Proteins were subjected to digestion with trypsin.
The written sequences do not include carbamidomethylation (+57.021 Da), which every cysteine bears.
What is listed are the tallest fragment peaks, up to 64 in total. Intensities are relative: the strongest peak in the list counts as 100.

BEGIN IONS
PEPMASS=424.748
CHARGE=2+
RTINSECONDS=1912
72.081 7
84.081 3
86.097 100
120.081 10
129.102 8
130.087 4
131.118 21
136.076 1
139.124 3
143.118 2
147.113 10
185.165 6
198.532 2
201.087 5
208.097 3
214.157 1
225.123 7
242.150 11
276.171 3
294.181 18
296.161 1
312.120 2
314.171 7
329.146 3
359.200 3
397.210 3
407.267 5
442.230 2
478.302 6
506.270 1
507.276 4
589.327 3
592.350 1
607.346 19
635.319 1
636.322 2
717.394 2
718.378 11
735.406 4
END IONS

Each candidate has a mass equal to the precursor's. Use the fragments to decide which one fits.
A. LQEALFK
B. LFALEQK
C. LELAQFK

Option: A; peptide: LQEALFK. Ion matches (b and y): 8 for A, 2 for B and 3 for C.

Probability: 0.99
Annotation: 84.081 [imm K-NH3], 86.097 [imm L/I], 120.081 [imm F], 129.102 [y(1)-H2O], 130.087 [y(1)-NH3], 147.113 [y(1)], 201.087 [int. EA], 214.157 [a(2)], 225.123 [b(2)-NH3], 242.150 [b(2)], 276.171 [y(2)-H2O], 294.181 [y(2)], 296.161 [int. EAL-H2O], 314.171 [int. EAL], 329.146 [int. QEA], 359.200 [y(6)-H2O 2+], 407.267 [y(3)], 442.230 [b(4)], 478.302 [y(4)], 607.346 [y(5)], 717.394 [y(6)-H2O], 718.378 [y(6)-NH3], 735.406 [y(6)]